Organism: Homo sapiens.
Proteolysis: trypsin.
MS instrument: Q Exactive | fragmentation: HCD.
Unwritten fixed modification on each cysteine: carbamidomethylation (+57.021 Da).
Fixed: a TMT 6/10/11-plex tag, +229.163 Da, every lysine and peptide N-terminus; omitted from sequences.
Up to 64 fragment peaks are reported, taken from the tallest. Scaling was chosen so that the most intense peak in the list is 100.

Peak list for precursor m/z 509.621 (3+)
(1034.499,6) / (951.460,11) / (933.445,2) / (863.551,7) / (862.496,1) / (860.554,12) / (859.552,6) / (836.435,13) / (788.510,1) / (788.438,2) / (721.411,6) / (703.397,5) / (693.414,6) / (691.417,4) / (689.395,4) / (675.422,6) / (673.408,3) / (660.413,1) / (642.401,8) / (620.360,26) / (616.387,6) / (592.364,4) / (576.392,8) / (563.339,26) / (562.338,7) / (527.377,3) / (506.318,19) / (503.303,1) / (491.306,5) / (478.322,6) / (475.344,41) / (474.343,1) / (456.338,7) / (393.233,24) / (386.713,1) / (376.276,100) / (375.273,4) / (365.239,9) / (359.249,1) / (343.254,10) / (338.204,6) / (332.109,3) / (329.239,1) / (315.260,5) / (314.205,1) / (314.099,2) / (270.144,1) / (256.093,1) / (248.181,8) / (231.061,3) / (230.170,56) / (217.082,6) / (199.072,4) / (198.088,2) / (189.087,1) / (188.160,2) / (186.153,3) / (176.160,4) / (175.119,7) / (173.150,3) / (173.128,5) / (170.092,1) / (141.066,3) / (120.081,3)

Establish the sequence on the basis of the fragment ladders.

For the precursor at m/z 509.621 in charge state 3+, the neutral mass is 1525.841 Da.

Reading the y ions from the C-terminus, with water plus a proton (19.018) as the start:
y1 376.276: +357.258 = K(+229.16)
y2 475.344: +99.068 = V
y3 576.392: +101.048 = T
y4 691.417: +115.025 = D
MH+ - last y ion: 835.43 = a stretch of undetermined residues

The b ladder begins at 1.007 (a proton) and is read from the N-terminus:
b1 393.233: +392.226 = Y with the terminal +229.16
b2 506.318: +113.085 = L/I
b3 563.339: +57.021 = G
b4 620.360: +57.021 = G
b5 721.411: +101.051 = T
b6 836.435: +115.024 = D
b7 951.460: +115.025 = D
Delta mass, final b ion to full peptide (MH+ minus water): 557.38 = a stretch of undetermined residues

Peptide matched to the spectrum: YLGGTDDTVK, computed mass 1525.839 Da. These steps cannot tell L from I.

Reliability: very strong, 99%
Ion assignments: 189.087 [int. TD-CO]; 199.072 [int. TD-H2O]; 217.082 [int. TD]; 230.170 [tag ion]; 231.061 [int. DD]; 314.099 [int. TDD-H2O]; 332.109 [int. TDD]; 359.249 [y1-NH3]; 365.239 [a1]; 376.276 [y1]; 393.233 [b1]; 475.344 [y2]; 478.322 [a2]; 506.318 [b2]; 563.339 [b3]; 576.392 [y3]; 592.364 [a4]; 620.360 [b4]; 673.408 [y4-H2O]; 691.417 [y4]; 693.414 [a5]; 703.397 [b5-H2O]; 721.411 [b5]; 788.438 [y5-H2O]; 836.435 [b6]; 933.445 [b7-H2O]; 951.460 [b7]; 1034.499 [b8-H2O]